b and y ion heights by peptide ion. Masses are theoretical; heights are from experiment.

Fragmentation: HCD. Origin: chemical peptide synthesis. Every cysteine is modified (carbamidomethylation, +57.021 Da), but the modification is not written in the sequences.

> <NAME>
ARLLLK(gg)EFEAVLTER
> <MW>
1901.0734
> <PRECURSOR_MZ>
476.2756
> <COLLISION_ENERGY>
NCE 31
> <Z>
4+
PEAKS
175.119, 14.0% (y1)
203.108, 2.0% (y3++)
228.146, 3.0% (b2)
259.650, 9.0% (y4++)
304.162, 12.0% (y2)
341.230, 5.0% (b3)
405.209, 88.0% (y3)
454.314, 23.0% (b4)
469.793, 3.0% (b7++)
518.293, 100.0% (y4)
543.327, 6.0% (b8++)
567.398, 38.0% (b5)
607.848, 9.0% (b9++)
617.362, 15.0% (y5)
643.367, 31.0% (b10++)
668.349, 2.0% (y10++)
688.399, 9.0% (y6)
692.901, 5.0% (b11++)
809.536, 9.0% (b6)
817.441, 2.0% (y7)
938.578, 8.0% (b7)
1085.647, 3.0% (b8)
1214.689, 2.0% (b9)
1285.726, 2.0% (b10)

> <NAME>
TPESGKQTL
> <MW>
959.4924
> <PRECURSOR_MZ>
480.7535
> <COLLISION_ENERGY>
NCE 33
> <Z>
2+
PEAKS
132.102, 14.0% (y1)
199.108, 55.0% (b2)
233.150, 27.0% (y2)
328.150, 13.0% (b3)
361.208, 6.0% (y3)
364.682, 19.0% (b7++)
415.182, 4.0% (b4)
430.230, 100.0% (y8++)
489.303, 4.0% (y4)
546.325, 12.0% (y5)
600.299, 9.0% (b6)
633.357, 47.0% (y6)
728.357, 15.0% (b7)
762.399, 35.0% (y7)
829.405, 3.0% (b8)
859.452, 12.0% (y8)

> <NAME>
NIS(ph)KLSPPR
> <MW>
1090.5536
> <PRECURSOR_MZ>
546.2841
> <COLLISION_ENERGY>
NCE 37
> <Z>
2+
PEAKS
175.119, 20.0% (y1)
228.134, 6.0% (b2)
262.117, 2.0% (b4++)
272.172, 6.0% (y2)
349.221, 5.0% (y6++)
369.224, 49.0% (y3)
395.133, 2.0% (b3)
456.257, 100.0% (y4)
569.341, 90.0% (y5)
697.436, 29.0% (y6)
864.434, 3.0% (y7)

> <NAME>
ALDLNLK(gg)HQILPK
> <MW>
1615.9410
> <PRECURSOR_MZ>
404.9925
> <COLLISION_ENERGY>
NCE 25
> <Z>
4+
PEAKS
147.113, 11.0% (y1)
185.128, 27.0% (b2)
244.166, 70.0% (y2)
300.155, 19.0% (b3)
357.250, 13.0% (y3)
368.229, 15.0% (y6++)
439.938, 14.0% (y10+++)
478.281, 51.0% (y11+++)
489.298, 32.0% (y7++)
510.285, 5.0% (b8++)
515.975, 20.0% (y12+++)
545.840, 31.0% (y8++)
598.392, 11.0% (y5)
602.862, 100.0% (y9++)
659.404, 36.0% (y10++)
716.917, 37.0% (y11++)
735.451, 18.0% (y6)
977.589, 5.0% (y7)

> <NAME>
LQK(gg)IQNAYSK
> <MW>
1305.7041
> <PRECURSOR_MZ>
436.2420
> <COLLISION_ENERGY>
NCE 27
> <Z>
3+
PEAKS
147.113, 17.0% (y1)
199.108, 4.0% (y3++)
234.145, 54.0% (y2)
242.150, 48.0% (b2)
242.648, 11.0% (b3++)
291.648, 1.0% (y5++)
299.190, 9.0% (b4++)
355.677, 4.0% (y6++)
363.219, 4.0% (b5++)
397.208, 65.0% (y3)
412.219, 4.0% (y7++)
455.759, 3.0% (b7++)
468.245, 54.0% (y4)
484.288, 52.0% (b3)
533.288, 31.0% (y8++)
582.288, 100.0% (y5)
597.372, 22.0% (b4)
710.347, 48.0% (y6)
725.430, 6.0% (b5)
823.431, 17.0% (y7)

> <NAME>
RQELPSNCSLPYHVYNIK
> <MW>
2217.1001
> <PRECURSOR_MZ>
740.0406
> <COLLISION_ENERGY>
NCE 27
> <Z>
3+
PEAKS
147.113, 17.0% (y1)
260.197, 5.3% (y2)
312.677, 3.2% (b5++)
374.240, 3.2% (y3)
387.219, 12.8% (y6++)
413.214, 7.4% (b7++)
414.210, 5.3% (b3)
493.230, 14.9% (b8++)
517.277, 58.5% (y8++)
527.294, 50.0% (b4)
536.746, 8.5% (b9++)
537.303, 12.8% (y4)
573.819, 7.4% (y9++)
593.288, 4.3% (b10++)
617.335, 3.2% (y10++)
636.372, 11.7% (y5)
697.350, 4.3% (y11++)
711.378, 12.8% (b6)
773.430, 22.3% (y6)
791.875, 12.8% (b13++)
825.421, 16.0% (b7)
841.409, 8.5% (b14++)
846.414, 4.3% (y14++)
922.941, 9.6% (b15++)
936.494, 7.4% (y7)
979.963, 22.3% (b16++)
985.452, 5.3% (b8)
1033.547, 100.0% (y8)
1036.505, 10.6% (b17++)
1072.484, 23.4% (b9)
1146.631, 6.4% (y9)
1185.568, 28.7% (b10)
1233.663, 5.3% (y10)
1393.693, 3.2% (y11)
1445.684, 3.2% (b12)

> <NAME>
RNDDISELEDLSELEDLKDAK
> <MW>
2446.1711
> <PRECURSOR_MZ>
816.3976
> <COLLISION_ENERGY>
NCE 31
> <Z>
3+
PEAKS
147.113, 10.0% (y1)
218.150, 28.0% (y2)
333.177, 13.0% (y3)
351.164, 3.0% (b6++)
386.178, 7.0% (b3)
409.716, 2.0% (y7++)
415.686, 4.0% (b7++)
461.272, 15.0% (y4)
466.258, 5.0% (y8++)
472.228, 14.0% (b8++)
501.205, 23.0% (b4)
530.780, 3.0% (y9++)
536.749, 8.0% (b9++)
594.262, 12.0% (b10++)
614.289, 35.0% (b5)
630.838, 7.0% (y11++)
650.804, 3.0% (b11++)
688.351, 5.0% (y12++)
689.383, 18.0% (y6)
694.320, 5.0% (b12++)
701.321, 20.0% (b6)
752.872, 3.0% (y13++)
809.415, 1.0% (y14++)
818.425, 31.0% (y7)
830.364, 100.0% (b7)
931.509, 31.0% (y8)
943.448, 33.0% (b8)
1060.552, 21.0% (y9)
1072.491, 22.0% (b9)
1115.521, 14.0% (b19++)
1147.584, 49.0% (y10)
1187.517, 72.0% (b10)
1260.668, 7.0% (y11)
1300.602, 9.0% (b11)
1375.695, 11.0% (y12)
1387.634, 4.0% (b12)
1504.738, 5.0% (y13)
1516.676, 7.0% (b13)
1873.830, 1.0% (b16)

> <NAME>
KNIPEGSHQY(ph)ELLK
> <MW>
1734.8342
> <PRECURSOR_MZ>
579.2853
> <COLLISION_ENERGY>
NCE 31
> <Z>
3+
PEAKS
147.113, 18.0% (y1)
243.145, 3.0% (b2)
260.197, 7.0% (y2)
356.229, 11.0% (b3)
373.281, 4.0% (y3)
432.222, 1.0% (b8++)
496.251, 2.0% (b9++)
502.324, 2.0% (y4)
505.739, 6.0% (y7++)
549.255, 1.0% (y8++)
577.766, 9.0% (y9++)
582.325, 2.0% (b5)
617.766, 4.0% (b10++)
642.287, 4.0% (y10++)
682.288, 22.0% (b11++)
690.813, 100.0% (y11++)
726.378, 2.0% (b7)
738.830, 16.0% (b12++)
745.353, 7.0% (y5)
747.355, 15.0% (y12++)
795.372, 3.0% (b13++)
804.377, 11.0% (y13++)
873.412, 4.0% (y6)
1010.471, 2.0% (y7)
1154.524, 5.0% (y9)
1234.525, 5.0% (b10)
1380.620, 8.0% (y11)

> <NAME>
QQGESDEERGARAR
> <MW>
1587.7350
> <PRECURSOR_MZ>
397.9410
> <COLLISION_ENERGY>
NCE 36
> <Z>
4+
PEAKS
175.119, 20.0% (y1)
201.632, 1.0% (y3++)
229.477, 23.0% (y6+++)
237.151, 3.0% (y4++)
246.156, 12.0% (y2)
265.662, 25.0% (y5++)
272.491, 48.0% (y7+++)
315.506, 100.0% (y8+++)
343.712, 14.0% (y6++)
353.848, 20.0% (y9+++)
382.859, 43.0% (y10+++)
408.233, 11.0% (y7++)
425.873, 9.0% (y11+++)
444.880, 30.0% (y12+++)
472.755, 21.0% (y8++)
530.268, 9.0% (y9++)
573.784, 20.0% (y10++)
638.305, 1.0% (y11++)

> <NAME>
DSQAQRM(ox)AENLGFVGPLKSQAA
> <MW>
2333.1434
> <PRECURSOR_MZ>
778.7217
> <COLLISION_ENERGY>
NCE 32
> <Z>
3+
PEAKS
161.092, 16.0% (y2)
203.066, 5.0% (b2)
331.125, 10.0% (b3)
357.711, 14.0% (y7++)
402.162, 14.0% (b4)
417.182, 5.0% (b7++)
452.701, 7.0% (b8++)
504.278, 30.0% (y5)
517.222, 17.0% (b9++)
574.243, 55.0% (b10++)
617.362, 4.0% (y6)
630.786, 42.0% (b11++)
659.296, 49.0% (b12++)
686.322, 10.0% (b6)
714.414, 51.0% (y7)
732.830, 11.0% (b13++)
771.436, 100.0% (y8)
833.357, 8.0% (b7)
870.504, 35.0% (y9)
904.394, 15.0% (b8)
1017.573, 11.0% (y10)
1033.437, 16.0% (b9)
1074.594, 18.0% (y11)
1087.537, 6.0% (b20++)
1147.480, 19.0% (b10)
1260.564, 5.0% (b11)
1317.585, 16.0% (b12)

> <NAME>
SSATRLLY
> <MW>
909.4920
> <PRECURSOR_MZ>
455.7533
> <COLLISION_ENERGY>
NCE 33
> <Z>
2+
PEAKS
175.071, 25.0% (b2)
182.081, 42.0% (y1)
252.132, 5.0% (b5++)
295.165, 5.0% (y2)
308.674, 2.0% (b6++)
333.203, 1.0% (y5++)
503.257, 27.0% (b5)
564.350, 9.0% (y4)
616.341, 27.0% (b6)
665.398, 48.0% (y5)
729.425, 23.0% (b7)
736.435, 100.0% (y6)
823.467, 21.0% (y7)

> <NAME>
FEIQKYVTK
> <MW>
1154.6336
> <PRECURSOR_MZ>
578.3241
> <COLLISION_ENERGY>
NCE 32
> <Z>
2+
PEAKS
147.113, 34.0% (y1)
248.160, 44.0% (y2)
277.118, 100.0% (b2)
347.229, 11.0% (y3)
383.727, 3.0% (y6++)
390.202, 8.0% (b3)
440.269, 30.0% (y7++)
504.790, 18.0% (y8++)
510.292, 24.0% (y4)
518.261, 7.0% (b4)
638.387, 31.0% (y5)
646.356, 4.0% (b5)
766.446, 34.0% (y6)
809.419, 12.0% (b6)
879.530, 52.0% (y7)
908.488, 11.0% (b7)
1008.572, 10.0% (y8)

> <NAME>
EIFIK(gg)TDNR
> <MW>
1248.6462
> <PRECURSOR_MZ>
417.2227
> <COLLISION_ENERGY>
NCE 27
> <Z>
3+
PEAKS
175.119, 17.0% (y1)
243.134, 11.0% (b2)
253.122, 3.0% (y4++)
289.162, 34.0% (y2)
374.191, 60.0% (y5++)
390.202, 4.0% (b3)
404.189, 34.0% (y3)
430.733, 21.0% (y6++)
503.286, 8.0% (b4)
504.267, 16.0% (y7++)
505.237, 100.0% (y4)
747.374, 31.0% (y5)
860.458, 4.0% (y6)

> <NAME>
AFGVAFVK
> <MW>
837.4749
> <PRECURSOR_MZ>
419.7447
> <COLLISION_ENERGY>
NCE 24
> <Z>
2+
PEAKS
147.113, 2.0% (y1)
219.113, 15.0% (b2)
246.181, 4.0% (y2)
276.134, 4.0% (b3)
375.203, 6.0% (b4)
384.226, 10.0% (y7++)
393.250, 3.0% (y3)
464.287, 10.0% (y4)
563.355, 5.0% (y5)
620.377, 100.0% (y6)
767.445, 7.0% (y7)